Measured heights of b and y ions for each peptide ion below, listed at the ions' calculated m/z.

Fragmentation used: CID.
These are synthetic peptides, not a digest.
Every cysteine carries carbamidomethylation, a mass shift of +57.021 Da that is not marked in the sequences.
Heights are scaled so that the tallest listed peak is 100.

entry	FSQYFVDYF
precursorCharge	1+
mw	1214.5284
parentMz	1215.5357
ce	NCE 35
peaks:
(1050.457, 100) = b8; (887.393, 28) = b7; (772.366, 21) = b6; (981.435, 9) = y7; (673.298, 8) = b5;
(526.230, 5) = b4; (690.313, 5) = y5; (853.377, 4) = y6; (1068.467, 3) = y8
//

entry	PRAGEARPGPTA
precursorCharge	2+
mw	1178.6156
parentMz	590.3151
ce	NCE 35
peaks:
(582.299, 100) = b6; (545.791, 77) = b11 2+; (926.469, 61) = y10; (669.368, 60) = y7; (511.262, 51) = b5;
(442.230, 29) = y5; (541.789, 26) = y11 2+; (254.161, 18) = b2; (855.432, 15) = y9; (288.155, 14) = y3;
(495.267, 13) = b10 2+; (738.401, 13) = b7; (892.475, 11) = b9; (598.331, 6) = y6; (335.188, 4) = y7 2+;
(369.704, 4) = b7 2+; (382.220, 4) = b4; (463.738, 3) = y10 2+; (446.741, 2) = b9 2+; (798.410, 2) = y8;
(325.198, 1) = b3; (428.220, 1) = y9 2+
//

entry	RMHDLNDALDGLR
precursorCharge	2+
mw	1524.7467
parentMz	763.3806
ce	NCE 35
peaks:
(1181.537, 100) = b10; (882.389, 86) = b7; (644.373, 80) = y6; (345.224, 77) = y3; (540.235, 71) = b4;
(986.527, 71) = y9; (619.810, 12) = y11 2+; (1351.642, 9) = b12; (1101.553, 8) = y10; (425.208, 7) = b3;
(477.217, 6) = b8 2+; (1066.510, 6) = b9; (1238.612, 6) = y11; (1369.653, 6) = y12; (460.251, 5) = y4;
(653.319, 5) = b5; (591.272, 4) = b10 2+; (676.325, 4) = b12 2+; (288.149, 3) = b2; (441.698, 3) = b7 2+;
(533.759, 3) = b9 2+; (685.330, 3) = y12 2+; (873.442, 3) = y8; (953.426, 3) = b8; (380.203, 2) = y7 2+;
(384.185, 2) = b6 2+; (573.336, 2) = y5; (551.280, 1) = y10 2+
//

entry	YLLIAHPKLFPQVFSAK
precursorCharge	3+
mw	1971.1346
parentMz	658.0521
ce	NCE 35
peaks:
(848.501, 100) = y15 2+; (791.959, 29) = y14 2+; (735.417, 24) = y13 2+; (631.369, 14) = y11 2+; (277.155, 11) = b2;
(699.898, 8) = y12 2+; (776.430, 8) = y7; (390.239, 5) = b3; (647.390, 5) = b11 2+; (905.043, 5) = y16 2+;
(388.719, 4) = y7 2+; (711.419, 4) = b6; (462.253, 3) = y8 2+; (598.863, 3) = b10 2+; (923.499, 3) = y8;
(503.323, 2) = b4; (551.319, 2) = y5; (574.360, 2) = b5; (582.842, 2) = y10 2+; (760.953, 2) = b13 2+;
(834.487, 2) = b14 2+; (913.522, 2) = b16 2+; (1036.583, 2) = y9; (525.329, 1) = b9 2+; (679.377, 1) = y6;
(808.472, 1) = b7; (878.003, 1) = b15 2+; (1196.719, 1) = b10; (1261.730, 1) = y11
//

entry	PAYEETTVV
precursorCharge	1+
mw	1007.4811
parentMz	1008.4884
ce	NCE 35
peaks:
(891.409, 100) = b8; (792.341, 43) = b7; (691.293, 36) = b6; (590.246, 32) = b5; (461.203, 18) = b4
//

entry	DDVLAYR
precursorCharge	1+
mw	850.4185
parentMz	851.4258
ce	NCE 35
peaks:
(621.372, 100) = y5; (736.399, 39) = y6; (330.130, 2) = b3; (443.214, 2) = b4; (514.251, 2) = b5;
(522.303, 2) = y4; (677.314, 1) = b6
//

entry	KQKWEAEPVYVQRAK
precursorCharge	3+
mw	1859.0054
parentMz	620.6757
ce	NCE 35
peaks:
(480.785, 100) = y8 2+; (802.433, 87) = y13 2+; (866.462, 85) = y14 2+; (764.441, 81) = y6; (738.386, 61) = y12 2+;
(857.457, 49) = b14 2+; (900.457, 47) = b7; (601.378, 42) = y5; (548.793, 35) = b9 2+; (960.562, 34) = y8;
(502.310, 28) = y4; (580.825, 20) = y10 2+; (382.724, 14) = y6 2+; (499.259, 13) = b8 2+; (645.346, 13) = y11 2+;
(863.510, 13) = y7; (374.251, 11) = y3; (545.306, 8) = y9 2+; (821.939, 8) = b13 2+; (450.732, 7) = b7 2+;
(700.378, 7) = b5; (771.415, 7) = b6; (1096.579, 7) = b9; (257.161, 6) = b2; (679.859, 6) = b11 2+;
(571.335, 5) = b4; (743.888, 5) = b12 2+; (385.256, 4) = b3; (386.211, 4) = b6 2+; (432.259, 4) = y7 2+;
(301.193, 2) = y5 2+; (630.325, 2) = b10 2+; (1089.605, 2) = y9; (218.150, 1) = y2; (997.510, 1) = b8;
(1160.642, 1) = y10
//

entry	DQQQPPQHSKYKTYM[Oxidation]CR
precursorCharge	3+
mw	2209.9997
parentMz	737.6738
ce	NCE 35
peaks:
(856.406, 100) = y13 2+; (807.879, 6) = y12 2+; (984.464, 5) = y15 2+; (500.210, 4) = b4; (920.435, 4) = y14 2+;
(372.151, 3) = b3; (626.794, 3) = y9 2+; (645.248, 3) = y4; (695.324, 3) = y10 2+; (244.093, 2) = b2;
(669.315, 2) = b11 2+; (746.296, 2) = y5; (874.391, 2) = y6; (759.353, 1) = y11 2+; (1037.454, 1) = y7
//

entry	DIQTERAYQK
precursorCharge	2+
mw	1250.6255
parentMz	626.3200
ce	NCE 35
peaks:
(568.807, 100) = y9 2+; (1105.527, 38) = b9; (512.265, 35) = y8 2+; (977.469, 34) = b8; (895.463, 33) = y7;
(665.373, 19) = y5; (814.405, 17) = b7; (1023.522, 15) = y8; (743.368, 11) = b6; (794.416, 10) = y6;
(509.272, 8) = y4; (587.267, 8) = b5; (458.225, 7) = b4; (438.235, 6) = y3; (553.267, 5) = b9 2+;
(229.118, 4) = b2; (275.171, 4) = y2; (357.177, 4) = b3; (448.235, 3) = y7 2+; (372.188, 2) = b6 2+
//